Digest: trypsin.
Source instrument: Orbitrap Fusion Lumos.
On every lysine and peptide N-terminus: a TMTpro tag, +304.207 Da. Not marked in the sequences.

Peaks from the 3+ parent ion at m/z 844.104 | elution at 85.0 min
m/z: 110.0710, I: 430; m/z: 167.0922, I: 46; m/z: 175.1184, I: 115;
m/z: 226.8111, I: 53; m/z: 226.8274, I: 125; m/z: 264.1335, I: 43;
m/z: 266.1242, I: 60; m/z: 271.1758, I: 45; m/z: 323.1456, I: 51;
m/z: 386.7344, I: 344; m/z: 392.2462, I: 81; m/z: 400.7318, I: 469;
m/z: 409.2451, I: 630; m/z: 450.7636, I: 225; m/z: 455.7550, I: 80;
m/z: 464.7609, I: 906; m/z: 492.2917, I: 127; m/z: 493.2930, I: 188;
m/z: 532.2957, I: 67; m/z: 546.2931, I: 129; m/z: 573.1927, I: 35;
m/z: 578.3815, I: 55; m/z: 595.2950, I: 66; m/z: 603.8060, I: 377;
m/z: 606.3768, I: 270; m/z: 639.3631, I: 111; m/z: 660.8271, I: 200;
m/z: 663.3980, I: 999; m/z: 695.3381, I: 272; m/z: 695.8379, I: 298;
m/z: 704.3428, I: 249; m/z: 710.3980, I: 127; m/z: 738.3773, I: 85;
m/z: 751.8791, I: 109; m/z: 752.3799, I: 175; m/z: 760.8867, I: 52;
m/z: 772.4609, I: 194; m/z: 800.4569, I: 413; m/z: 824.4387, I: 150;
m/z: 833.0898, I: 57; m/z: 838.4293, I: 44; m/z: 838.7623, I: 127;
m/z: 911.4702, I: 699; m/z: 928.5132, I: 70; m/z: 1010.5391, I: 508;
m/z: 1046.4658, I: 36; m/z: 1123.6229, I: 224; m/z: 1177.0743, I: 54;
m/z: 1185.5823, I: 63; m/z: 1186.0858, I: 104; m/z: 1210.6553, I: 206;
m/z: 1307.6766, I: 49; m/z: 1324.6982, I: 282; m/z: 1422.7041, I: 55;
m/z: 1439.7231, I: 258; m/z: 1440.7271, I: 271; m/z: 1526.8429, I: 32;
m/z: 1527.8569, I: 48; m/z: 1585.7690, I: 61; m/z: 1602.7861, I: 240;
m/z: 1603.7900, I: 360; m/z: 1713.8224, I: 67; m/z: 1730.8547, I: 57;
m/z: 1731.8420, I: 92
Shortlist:
- STLGHQYDNSLVSNAFGFLR (confidence 99%)
Modified residues: only the fixed ones | Bond coverage: 17 of 19 | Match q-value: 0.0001 | Observed mass: 2529.290 Da | Order not shown by the fragments: G17-L19
Fragment matches: 110.0710 (H immonium), 175.1184 (y1), 266.1242 (int HQ), 271.1758 (y2-NH3), 323.1456 (int GHQ), 392.2462 (b1), 400.7318 (b5^2), 455.7550 (b6-H2O^2), 464.7609 (b6^2), 492.2917 (y4), 493.2930 (b2), 546.2931 (b7^2), 578.3815 (a3), 595.2950 (b8-NH3^2), 603.8060 (b8^2), 606.3768 (b3), 639.3631 (y5), 660.8271 (b9^2), 663.3980 (b4), 695.3381 (b10-H2O^2), 695.8379 (b10-H2O^2 M+1), 704.3428 (b10^2), 710.3980 (y6), 751.8791 (b11-H2O^2), 752.3799 (b11-H2O^2 M+1), 760.8867 (b11^2), 772.4609 (a5), 800.4569 (b5), 824.4387 (y7), 838.4293 (parent-NH3^3), 838.7623 (parent-NH3^3 M+1), 911.4702 (y8), 928.5132 (b6), 1010.5391 (y9), 1123.6229 (y10), 1210.6553 (y11), 1307.6766 (y12-NH3), 1324.6982 (y12), 1422.7041 (y13-NH3), 1439.7231 (y13), 1440.7271 (y13 M+1), 1585.7690 (y14-NH3), 1602.7861 (y14), 1603.7900 (y14 M+1), 1713.8224 (y15-NH3), 1730.8547 (y15)